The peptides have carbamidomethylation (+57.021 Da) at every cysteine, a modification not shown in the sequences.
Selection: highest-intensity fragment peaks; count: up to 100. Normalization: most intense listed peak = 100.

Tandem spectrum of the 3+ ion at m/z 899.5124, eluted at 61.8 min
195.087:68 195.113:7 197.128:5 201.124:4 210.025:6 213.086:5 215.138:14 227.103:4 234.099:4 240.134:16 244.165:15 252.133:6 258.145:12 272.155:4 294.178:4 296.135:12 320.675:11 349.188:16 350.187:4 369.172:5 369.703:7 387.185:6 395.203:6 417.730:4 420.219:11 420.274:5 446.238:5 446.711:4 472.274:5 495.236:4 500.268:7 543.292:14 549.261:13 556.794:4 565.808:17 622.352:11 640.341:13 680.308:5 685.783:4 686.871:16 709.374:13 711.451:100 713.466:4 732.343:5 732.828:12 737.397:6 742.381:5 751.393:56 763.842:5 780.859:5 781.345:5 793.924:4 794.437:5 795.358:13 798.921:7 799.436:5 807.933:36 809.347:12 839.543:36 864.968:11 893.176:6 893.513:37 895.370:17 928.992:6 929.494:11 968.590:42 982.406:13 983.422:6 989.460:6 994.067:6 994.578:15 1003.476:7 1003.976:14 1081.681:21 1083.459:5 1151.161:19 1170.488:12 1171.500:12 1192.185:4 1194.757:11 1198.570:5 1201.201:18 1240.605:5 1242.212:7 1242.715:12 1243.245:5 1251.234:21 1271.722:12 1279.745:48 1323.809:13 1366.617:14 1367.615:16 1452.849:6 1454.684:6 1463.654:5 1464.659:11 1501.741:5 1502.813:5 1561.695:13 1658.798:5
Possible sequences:
1. HGTVASRPPVQIEELIEKPGGIIVR isolated at M+1 (0.90)
Elemental formula: C120H203N35O35 | Calculated monoisotopic mass: 2694.5181 Da | Bonds covered: 13 of 24 | Protein match: Cytokine receptor-like factor 3 (CRLF3, Q8IUI8) | Residues: 174-198 | Protein's organism: Homo sapiens | Measured neutral mass: 2695.515 Da (M+1 peak)
Peak assignments:
ion	m/z
y7	711.451
y8	839.543
y8++	420.274
y9	968.590
y10	1081.681
y11	1194.757
y12	1323.809
y13	1452.849
y18++	994.067
y21++	1151.161
y23++	1251.234
y24++	1279.745
b2	195.087
b3	296.135
b4	395.203
b7	709.374
b11++	565.808
b12++	622.352
b13++	686.871
b14++	751.393
b15++	807.933
b17++	928.992
y22-NH3++	1192.185
y23-H2O++	1242.212
y23-NH3++	1242.715
b11-H2O++	556.794
b14-H2O++	742.381
b15-H2O++	798.921
b15-NH3++	799.436
prec-H2O+++	893.176
prec-NH3+++	893.513
internal PP	195.113
internal PV	197.128
internal TV	201.124
internal EK-H2O	240.134
internal EK	258.145
b17++ 13C	929.494

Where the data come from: Sample species: Homo sapiens. Proteomic study of a single rheumatoid arthritis patient with inadequate response to DMARDs, sampled before and after 4 months of IL6 receptor inhibition with tocilizumab. Five leukocyte populations (CD14, CD4, CD8, CD19, CD56) were isolated by positive enrichment and profiled, with three replicate runs per population and time point. Recorded for this sample: clinical group: rheumatoid arthritis; material: CD4+ T cells; method: LC-MS/MS Q Exactive. Digestion: trypsin. The method of fragmentation was HCD.